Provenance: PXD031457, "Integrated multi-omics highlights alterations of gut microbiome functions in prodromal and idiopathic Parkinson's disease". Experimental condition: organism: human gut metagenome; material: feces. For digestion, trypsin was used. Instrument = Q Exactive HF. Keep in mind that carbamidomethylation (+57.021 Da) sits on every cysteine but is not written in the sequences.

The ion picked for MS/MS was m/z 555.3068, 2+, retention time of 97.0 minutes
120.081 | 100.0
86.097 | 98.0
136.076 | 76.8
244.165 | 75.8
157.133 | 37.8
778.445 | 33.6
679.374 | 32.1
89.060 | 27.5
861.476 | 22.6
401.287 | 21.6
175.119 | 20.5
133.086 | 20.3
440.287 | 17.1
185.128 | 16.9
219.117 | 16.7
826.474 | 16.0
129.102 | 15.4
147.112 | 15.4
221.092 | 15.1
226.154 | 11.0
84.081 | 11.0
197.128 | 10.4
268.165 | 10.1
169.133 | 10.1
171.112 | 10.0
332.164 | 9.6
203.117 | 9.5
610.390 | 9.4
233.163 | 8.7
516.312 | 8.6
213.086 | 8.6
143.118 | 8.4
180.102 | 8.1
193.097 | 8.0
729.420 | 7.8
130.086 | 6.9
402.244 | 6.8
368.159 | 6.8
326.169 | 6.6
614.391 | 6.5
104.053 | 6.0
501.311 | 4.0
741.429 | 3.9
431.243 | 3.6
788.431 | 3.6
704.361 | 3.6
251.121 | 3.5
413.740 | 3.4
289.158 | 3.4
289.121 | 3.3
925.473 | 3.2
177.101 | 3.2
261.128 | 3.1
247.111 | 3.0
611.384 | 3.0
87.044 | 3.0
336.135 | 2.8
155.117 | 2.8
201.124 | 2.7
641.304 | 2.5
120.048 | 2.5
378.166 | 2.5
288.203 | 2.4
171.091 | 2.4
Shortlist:
1) ALM[Oxidation]VYDLLR	99%
Elemental formula: C50H84N12O14S; Mass error: +3.6 ppm; Share of listed intensity explained: 43%; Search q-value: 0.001
Labelled peaks:
  86.097 imm(L/I)
  136.076 imm(Y)
  157.133 a2
  778.445 y6
  679.374 y5
  861.476 y7-CH4SO
  401.287 y3
  175.119 y1
  185.128 b2
  268.165 b3-CH4SO
  332.164 b3
  516.312 y4
  104.053 imm(M)
  925.473 y7
  378.166 internal VYD
  288.203 y2